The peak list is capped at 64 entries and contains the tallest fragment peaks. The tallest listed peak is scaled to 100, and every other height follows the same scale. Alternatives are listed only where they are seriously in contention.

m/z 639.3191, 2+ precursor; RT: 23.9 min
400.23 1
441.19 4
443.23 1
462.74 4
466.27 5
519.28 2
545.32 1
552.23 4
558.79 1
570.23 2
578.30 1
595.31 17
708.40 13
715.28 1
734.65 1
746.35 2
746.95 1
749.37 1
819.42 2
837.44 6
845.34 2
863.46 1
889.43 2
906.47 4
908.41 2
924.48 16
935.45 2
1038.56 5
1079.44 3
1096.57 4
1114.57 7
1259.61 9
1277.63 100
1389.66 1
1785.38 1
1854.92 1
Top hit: [-17.0265]-QEISEIEKRY - confident
Modified residues: cyclisation to pyroglutamate on the N-terminus
Chemical formula: C56H88N14O20
Calculated mass: 1276.6299 Da
Precursor mass error: -4.9 ppm
Matched intensity: 79%
Backbone bonds with an ion: 7 of 9
Species: Homo sapiens
Precursor neutral mass: 1276.624 Da
Peak annotations:
mz,ion
1277.63,p+
595.31,y4+
924.48,y7+
708.40,y5+
837.44,y6+
466.27,y3+
552.23,b5-H2O+
462.74,y7++
1096.57,b9+
906.47,y7-H2O+
441.19,b4+
519.28,y8++
819.42,y6-H2O+
570.23,b5+

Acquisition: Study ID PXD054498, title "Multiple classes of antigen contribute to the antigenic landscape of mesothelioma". Derived from Homo sapiens. The sample: material: pleural effusion cells; clinical group: epithelioid malignant pleural mesothelioma; extract: HLA class I peptides (W6/32 immunoprecipitation). Enzyme field: none; sample not digested. These spectra were measured on Bruker Daltonics timsTOF series.